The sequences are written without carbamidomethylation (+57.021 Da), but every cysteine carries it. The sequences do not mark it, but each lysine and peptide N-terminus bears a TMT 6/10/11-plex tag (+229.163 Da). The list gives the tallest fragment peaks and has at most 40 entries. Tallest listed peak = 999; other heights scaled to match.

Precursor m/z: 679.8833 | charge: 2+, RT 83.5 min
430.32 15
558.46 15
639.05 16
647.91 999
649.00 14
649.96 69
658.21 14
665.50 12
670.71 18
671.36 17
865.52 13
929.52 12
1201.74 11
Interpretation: TVQMM[Oxidation]FK
Conf.: high
Close rivals: TVQM[Oxidation]MFK [very low]
Modifications: oxidation on M5 | Formula: C55[13C]8H105N11[15N]2O15S2 | Precursor mass error: +1.2 ppm | Intensity explained: 0% | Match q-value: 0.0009 | Taxon: Homo sapiens | Order not shown by the fragments: T1-K7
Assignments (best match): no ion series assigned

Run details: Sample origin: Homo sapiens. Experimental condition: run type: fraction series; strain: Jurkat; material: cells; health: T-cell acute lymphoblastic leukemia cell line; time: 4 hours; tmt channels: vehicle (DMSO) x3, ALV1 1 µM, ALV2 1 µM; fraction: 21. Enzyme used for proteolysis: trypsin. The peptide ions were fragmented by CID; the mass spectrometer was Orbitrap Fusion Lumos. Expect fragment mass errors of up to 0.5 m/z.